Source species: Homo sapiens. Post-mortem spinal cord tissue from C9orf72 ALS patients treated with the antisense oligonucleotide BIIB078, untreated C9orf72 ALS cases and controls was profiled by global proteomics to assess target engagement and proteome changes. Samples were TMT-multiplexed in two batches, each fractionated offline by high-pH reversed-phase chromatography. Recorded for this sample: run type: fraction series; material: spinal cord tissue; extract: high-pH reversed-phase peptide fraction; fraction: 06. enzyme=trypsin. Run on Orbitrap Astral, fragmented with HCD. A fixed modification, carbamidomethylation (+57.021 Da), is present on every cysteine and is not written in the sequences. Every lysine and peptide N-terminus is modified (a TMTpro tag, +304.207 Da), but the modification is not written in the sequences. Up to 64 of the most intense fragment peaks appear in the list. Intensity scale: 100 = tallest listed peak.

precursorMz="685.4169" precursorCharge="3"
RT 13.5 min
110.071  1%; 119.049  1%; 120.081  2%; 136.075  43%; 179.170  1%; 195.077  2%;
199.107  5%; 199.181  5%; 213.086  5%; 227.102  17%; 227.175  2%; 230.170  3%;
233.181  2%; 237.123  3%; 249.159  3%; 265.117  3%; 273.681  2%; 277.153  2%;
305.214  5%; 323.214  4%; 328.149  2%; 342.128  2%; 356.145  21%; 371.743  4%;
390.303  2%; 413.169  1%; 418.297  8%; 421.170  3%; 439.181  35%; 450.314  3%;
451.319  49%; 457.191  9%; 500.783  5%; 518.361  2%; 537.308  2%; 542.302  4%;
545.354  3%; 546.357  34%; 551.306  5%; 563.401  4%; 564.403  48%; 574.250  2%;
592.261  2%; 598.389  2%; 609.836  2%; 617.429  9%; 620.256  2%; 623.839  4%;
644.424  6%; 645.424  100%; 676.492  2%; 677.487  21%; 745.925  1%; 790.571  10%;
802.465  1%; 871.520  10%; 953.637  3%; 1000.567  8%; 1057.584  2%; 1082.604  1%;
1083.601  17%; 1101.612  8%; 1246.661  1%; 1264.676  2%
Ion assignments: 451.319 -> y1, 564.403 -> y2, 677.487 -> y3, 790.571 -> y4, 953.637 -> y5, 418.297 -> b1, 546.357 -> b2, 645.424 -> b3, 871.520 -> b5, 1000.567 -> b6, 1101.612 -> b7, 1264.676 -> b8, 1083.601 -> b7-H2O, 1246.661 -> b8-H2O, 390.303 -> a1, 518.361 -> a2, 617.429 -> a3, 199.107 -> int(PE-CO), 199.181 -> int(LI-CO), 227.102 -> int(PE), 227.175 -> int(LI), 237.123 -> int(TY-CO), 249.159 -> int(YL-CO), 265.117 -> int(TY), 277.153 -> int(YL), 356.145 -> int(PEE), 457.191 -> int(PEET), 620.256 -> int(PEETY), 136.075 -> Y immonium, 305.214 -> cleaved tag
Peptide call: IQVPEETYLILK
Match probability: 0.99
Close rivals: n/a
Molecular formula: C84[13C]14H162N16[15N]4O26 | Monoisotopic mass: 2053.2320 Da | Precursor error: -1.5 ppm | Bond coverage: 10 of 11 | Organism: Homo sapiens